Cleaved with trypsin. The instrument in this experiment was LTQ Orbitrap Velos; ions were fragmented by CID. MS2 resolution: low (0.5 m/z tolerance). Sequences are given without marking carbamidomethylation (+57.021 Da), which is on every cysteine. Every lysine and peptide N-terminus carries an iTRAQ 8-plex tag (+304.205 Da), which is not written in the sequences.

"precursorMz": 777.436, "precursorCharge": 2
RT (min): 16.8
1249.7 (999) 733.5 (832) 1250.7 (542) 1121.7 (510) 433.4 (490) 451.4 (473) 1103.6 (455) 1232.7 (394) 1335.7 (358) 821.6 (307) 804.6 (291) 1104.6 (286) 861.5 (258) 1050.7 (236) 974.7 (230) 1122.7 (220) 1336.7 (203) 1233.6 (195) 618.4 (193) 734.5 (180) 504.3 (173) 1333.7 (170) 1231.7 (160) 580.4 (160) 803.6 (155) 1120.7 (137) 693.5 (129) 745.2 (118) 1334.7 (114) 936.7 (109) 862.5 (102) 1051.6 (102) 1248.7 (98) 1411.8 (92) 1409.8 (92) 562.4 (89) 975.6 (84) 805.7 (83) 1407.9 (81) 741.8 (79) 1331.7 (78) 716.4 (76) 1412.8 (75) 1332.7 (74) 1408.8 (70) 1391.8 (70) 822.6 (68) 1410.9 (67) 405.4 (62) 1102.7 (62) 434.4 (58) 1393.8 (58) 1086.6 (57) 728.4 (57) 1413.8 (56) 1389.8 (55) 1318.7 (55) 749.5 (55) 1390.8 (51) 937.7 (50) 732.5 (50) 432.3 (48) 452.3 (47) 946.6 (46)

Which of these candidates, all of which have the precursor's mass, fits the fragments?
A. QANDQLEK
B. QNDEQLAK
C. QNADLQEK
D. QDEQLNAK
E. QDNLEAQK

(A)
Matched fragment ions of the b and y series: 14 for A, 5 for B, 11 for C, 6 for D and 5 for E.

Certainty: 99%
Explained peaks:
733.5 → b4
1121.7 → y7
433.4 → b1
451.4 → y1
1103.6 → b7
821.6 → y4
804.6 → y4-17
861.5 → b5
1050.7 → y6
974.7 → b6
1122.7 → y7 iso1
618.4 → b3
734.5 → b4 iso1
504.3 → b2
580.4 → y2
803.6 → y4-18
693.5 → y3
936.7 → y5
862.5 → b5 iso1
1051.6 → y6 iso1
562.4 → y2-18
975.6 → b6 iso1
805.7 → y4-17 iso1
716.4 → b4-17
822.6 → y4 iso1
405.4 → a1
1086.6 → b7-17
937.7 → y5 iso1
452.3 → y1 iso1
946.6 → a6